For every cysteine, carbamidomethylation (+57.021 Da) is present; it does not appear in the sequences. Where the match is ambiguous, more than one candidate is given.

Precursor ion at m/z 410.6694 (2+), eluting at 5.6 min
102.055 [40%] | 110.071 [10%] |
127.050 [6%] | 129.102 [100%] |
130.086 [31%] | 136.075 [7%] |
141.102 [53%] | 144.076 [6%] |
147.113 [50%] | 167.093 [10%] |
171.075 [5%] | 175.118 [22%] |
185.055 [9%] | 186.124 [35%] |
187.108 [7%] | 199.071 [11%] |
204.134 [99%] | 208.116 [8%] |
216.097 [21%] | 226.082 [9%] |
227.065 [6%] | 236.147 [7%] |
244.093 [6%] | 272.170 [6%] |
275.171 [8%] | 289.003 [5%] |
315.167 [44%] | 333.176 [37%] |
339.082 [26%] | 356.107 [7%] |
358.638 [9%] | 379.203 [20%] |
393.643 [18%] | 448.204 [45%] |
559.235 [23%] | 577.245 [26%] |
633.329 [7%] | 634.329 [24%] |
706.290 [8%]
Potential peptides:
1. NEEDEGK (confidence 0.99)
Modifications: none | Theoretical neutral mass: 819.3246 Da | Precursor error: -0.5 ppm | Share of listed intensity explained: 68% | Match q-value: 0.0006 | From protein: Heterogeneous nuclear ribonucleoprotein D (Hnrnpd, G3X9W0) | Location: 73-79
Interpreted peaks:
| m/z | ion |
|---|---|
| 102.055 | imm E |
| 129.102 | y1-H2O |
| 130.086 | y1-NH3 |
| 147.113 | y1 |
| 186.124 | y2-H2O |
| 187.108 | y2-NH3 |
| 204.134 | y2 |
| 216.097 | a2 |
| 226.082 | b2-H2O |
| 227.065 | b2-NH3 |
| 244.093 | b2 |
| 315.167 | y3-H2O |
| 333.176 | y3 |
| 356.107 | b3-NH3 |
| 448.204 | y4 |
| 559.235 | y5-H2O |
| 577.245 | y5 |
| 706.290 | y6 |

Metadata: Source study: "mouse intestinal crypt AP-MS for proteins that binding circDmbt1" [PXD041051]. Sample from Mus musculus. Experimental condition: material: intestinal crypt protein extract; treatment: control RNA probe pull-down; extract: biotin RNA probe pull-down eluate. Digestion of the proteins employed trypsin. Instrument = Q Exactive; fragmentation = HCD.